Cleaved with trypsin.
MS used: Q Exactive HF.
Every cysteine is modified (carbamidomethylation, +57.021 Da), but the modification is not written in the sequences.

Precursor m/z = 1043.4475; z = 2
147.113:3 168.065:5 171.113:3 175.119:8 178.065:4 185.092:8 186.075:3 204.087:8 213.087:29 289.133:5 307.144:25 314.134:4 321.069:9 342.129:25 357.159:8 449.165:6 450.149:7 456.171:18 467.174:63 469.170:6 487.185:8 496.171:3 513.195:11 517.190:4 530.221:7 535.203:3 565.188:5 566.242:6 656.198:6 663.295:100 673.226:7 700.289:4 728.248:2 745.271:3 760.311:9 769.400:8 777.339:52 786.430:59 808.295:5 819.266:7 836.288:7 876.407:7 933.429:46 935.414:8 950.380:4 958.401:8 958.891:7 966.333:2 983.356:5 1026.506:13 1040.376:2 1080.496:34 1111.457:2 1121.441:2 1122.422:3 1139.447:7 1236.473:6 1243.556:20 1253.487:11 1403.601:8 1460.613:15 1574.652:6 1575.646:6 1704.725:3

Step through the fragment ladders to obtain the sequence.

From precursor m/z 1043.4475 and charge 2+, the neutral mass comes to 2084.880 Da.

With water plus a proton (19.018) as the starting point, the y ladder from the C-terminus reads:
y1 147.113: +128.095 = K
y2 307.144: +160.031 = C(+57.02)
y3 467.174: +160.030 = C(+57.02)
y4 566.242: +99.068 = V
y5 663.295: +97.053 = P
y6 777.339: +114.044 = N
y7 876.407: +99.068 = V
y8 933.429: +57.022 = G
y9 1080.496: +147.067 = F
y10 1243.556: +163.060 = Y
y11 1403.601: +160.045 = C(+57.02)
y12 1460.613: +57.012 = G
y13 1574.652: +114.039 = N
From the last y ion to the intact peptide (MH+): 511.24 = unidentified residues

These singly charged ions give only part of the sequence: <511.24>NGCYFGVNPVCCK.

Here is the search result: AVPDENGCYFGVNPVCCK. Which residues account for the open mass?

511.24 = AVPDE (calculated 511.228)
Total: 2084.875 Da calculated, 2084.880 Da from the precursor.

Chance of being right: 99%
Fragment annotation:
m/z 147.11: y1
m/z 307.14: y2
m/z 467.17: y3
m/z 566.24: y4
m/z 663.30: y5
m/z 777.34: y6
m/z 876.41: y7
m/z 933.43: y8
m/z 1080.50: y9
m/z 1243.56: y10
m/z 1403.60: y11
m/z 1460.61: y12
m/z 1574.65: y13
m/z 958.40: y16^2
m/z 171.11: b2
m/z 289.13: y2-H2O
m/z 449.17: y3-H2O
m/z 450.15: y3-NH3
m/z 760.31: y6-NH3
m/z 185.09: internal PD-CO
m/z 213.09: internal PD
m/z 321.07: internal CC
m/z 342.13: internal PDE
m/z 357.16: internal PVC
m/z 456.17: internal PDEN
m/z 513.20: internal PDENG
m/z 517.19: internal PVCC
m/z 673.23: internal PDENGC
m/z 1575.65: y13 iso1